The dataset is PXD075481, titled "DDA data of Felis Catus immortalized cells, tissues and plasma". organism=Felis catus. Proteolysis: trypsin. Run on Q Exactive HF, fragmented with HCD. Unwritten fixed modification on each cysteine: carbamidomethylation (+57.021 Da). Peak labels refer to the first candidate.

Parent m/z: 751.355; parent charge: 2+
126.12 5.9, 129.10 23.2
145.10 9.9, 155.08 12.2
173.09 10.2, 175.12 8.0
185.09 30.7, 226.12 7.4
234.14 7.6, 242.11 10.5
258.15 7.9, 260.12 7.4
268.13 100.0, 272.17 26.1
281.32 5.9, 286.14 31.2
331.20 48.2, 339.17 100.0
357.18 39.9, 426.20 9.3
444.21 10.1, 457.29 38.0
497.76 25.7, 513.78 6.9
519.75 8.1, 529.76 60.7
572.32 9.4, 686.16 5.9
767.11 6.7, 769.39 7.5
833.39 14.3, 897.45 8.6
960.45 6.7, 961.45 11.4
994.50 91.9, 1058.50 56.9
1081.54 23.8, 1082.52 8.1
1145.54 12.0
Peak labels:
268.13,b3-H2O
339.17,b4-H2O
994.50,y11-CH4SO
529.76,y11²⁺
1058.50,y11
357.18,b4
457.29,y4
286.14,b3
185.09,b2
272.17,y2
497.76,y11-CH4SO²⁺
1081.54,y12-CH4SO
833.39,y8
155.08,int PG
1145.54,y12
961.45,y10
242.11,int SPG
173.09,int AT
444.21,b5
145.10,int AT-CO
572.32,y5
426.20,b5-H2O
897.45,y10-CH4SO
175.12,y1
258.15,a3
226.12,int PGA
260.12,int TAS
Interpretation: [Acetyl]-AATASPGAGGM[Oxidation]DGKPR
Probability: 99%
Modifications: acetylation on the N-terminus and oxidation on M11 | Elemental formula: C60H100N20O23S | Share of listed intensity explained: 85% | Bonds covered: 10 of 15 | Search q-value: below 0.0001 | Protein: Solute carrier family 25 member 11 (SLC25A11, A0ABI7ZSS2) | Measured neutral mass: 1500.695 Da | Order not fixed by the main ion series: A1-A2, G7-A8, G9-M11, G13-K14